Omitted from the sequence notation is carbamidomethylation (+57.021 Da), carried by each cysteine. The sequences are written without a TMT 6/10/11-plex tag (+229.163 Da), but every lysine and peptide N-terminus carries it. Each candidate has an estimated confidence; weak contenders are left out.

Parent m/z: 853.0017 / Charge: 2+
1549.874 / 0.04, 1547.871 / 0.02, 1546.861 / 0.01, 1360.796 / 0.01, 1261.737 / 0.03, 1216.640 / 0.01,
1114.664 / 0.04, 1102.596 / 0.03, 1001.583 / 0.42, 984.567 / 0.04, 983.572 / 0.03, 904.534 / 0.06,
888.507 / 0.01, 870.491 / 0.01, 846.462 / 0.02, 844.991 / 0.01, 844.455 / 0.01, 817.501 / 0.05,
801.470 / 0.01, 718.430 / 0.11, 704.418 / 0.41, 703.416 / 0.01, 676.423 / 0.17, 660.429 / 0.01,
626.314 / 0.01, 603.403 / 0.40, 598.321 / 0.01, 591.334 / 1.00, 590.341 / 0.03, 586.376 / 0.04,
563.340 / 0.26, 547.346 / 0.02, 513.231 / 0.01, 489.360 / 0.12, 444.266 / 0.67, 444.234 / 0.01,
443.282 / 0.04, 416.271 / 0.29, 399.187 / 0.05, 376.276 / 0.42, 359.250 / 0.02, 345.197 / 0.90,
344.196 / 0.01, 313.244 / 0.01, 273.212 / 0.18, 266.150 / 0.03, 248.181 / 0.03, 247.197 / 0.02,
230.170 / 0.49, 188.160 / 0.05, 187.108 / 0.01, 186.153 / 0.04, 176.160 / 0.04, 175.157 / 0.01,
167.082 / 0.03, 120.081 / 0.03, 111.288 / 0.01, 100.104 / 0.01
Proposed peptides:
1. DVFLPSVDNLK | 99%
Monoisotopic mass: 1703.9864 Da
Precursor mass error: +1.5 ppm
Protein: VIP36-like protein (Lman2l, P59481)
Protein positions: 287-297
Species: Mus musculus
Precursor neutral mass: 1703.989 Da
Stretches of unproven order: none
Ions assigned: 591.334 [b3], 345.197 [b1], 444.266 [b2], 230.170 [cleaved tag], 1001.583 [y7], 376.276 [y1], 704.418 [b4], 603.403 [y3], 416.271 [a2], 563.340 [a3], 676.423 [a4], 489.360 [y2], 718.430 [y4], 904.534 [y6], 399.187 [internal PSVD], 817.501 [y5], 586.376 [y3-NH3], 1114.664 [y8], 1102.596 [b8], 1261.737 [y9], 983.572 [y7-H2O], 120.081 [imm. F], 359.250 [y1-NH3], 1216.640 [b9], 801.470 [b5], 513.231 [internal PSVDN], 888.507 [b6], 870.491 [b6-H2O], 626.314 [internal PSVDNL], 1360.796 [y10], 187.108 [internal SV]

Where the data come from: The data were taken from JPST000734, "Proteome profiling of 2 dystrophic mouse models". The sample originates from Mus musculus. The protein sample was treated with trypsin for digestion. These are HCD spectra acquired on Q Exactive.